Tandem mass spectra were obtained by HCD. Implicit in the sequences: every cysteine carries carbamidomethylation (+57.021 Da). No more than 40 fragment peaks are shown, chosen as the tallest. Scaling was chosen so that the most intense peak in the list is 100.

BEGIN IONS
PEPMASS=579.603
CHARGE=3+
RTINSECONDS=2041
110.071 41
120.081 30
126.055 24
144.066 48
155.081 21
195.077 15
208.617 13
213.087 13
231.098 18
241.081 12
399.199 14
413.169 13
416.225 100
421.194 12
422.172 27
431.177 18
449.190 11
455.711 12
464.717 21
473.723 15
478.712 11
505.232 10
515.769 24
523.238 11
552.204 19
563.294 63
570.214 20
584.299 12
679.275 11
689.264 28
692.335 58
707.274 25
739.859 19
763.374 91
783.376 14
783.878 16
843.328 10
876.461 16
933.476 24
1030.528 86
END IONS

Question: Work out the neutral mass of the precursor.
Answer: M = (m/z − 1.00728) × 3 = 1735.787 Da.

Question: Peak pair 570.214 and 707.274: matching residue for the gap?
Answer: Taking the difference yields 137.060, in agreement with histidine (H), residue mass 137.059.

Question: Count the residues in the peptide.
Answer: Residues: 16.

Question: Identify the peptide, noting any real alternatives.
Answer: (+42.01)-ESSSHHPGIAEFPSRG
Probability: 0.99

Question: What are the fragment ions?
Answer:
416.225: y(4)
763.374: y(7)
1030.528: y(10)
563.294: y(5)
692.335: y(6)
144.066: a(1)
110.071: imm. H
120.081: imm. F
689.264: b(6)-H2O
422.172: b(8)-H2O++
707.274: b(6)
933.476: y(9)
515.769: y(10)++
155.081: int PG
570.214: b(5)
739.859: y(14)++
552.204: b(5)-H2O
431.177: b(8)++
231.098: a(2)
783.878: y(15)++ isotope
876.461: y(8)
399.199: y(4)-NH3
783.376: y(15)++
208.617: y(4)++
241.081: b(2)-H2O
584.299: y(11)++
523.238: b(10)++
449.190: int SSHH
679.275: a(6)
478.712: b(9)-H2O++

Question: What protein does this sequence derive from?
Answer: Fibrinogen alpha chain (FGA, P02671), residues 559 to 574.

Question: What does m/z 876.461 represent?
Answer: The ion at m/z 876.461 is y(8), corresponding to the last 8 residues (IAEFPSRG), charge 1+.

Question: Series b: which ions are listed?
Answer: b5, b6, b8 and b10.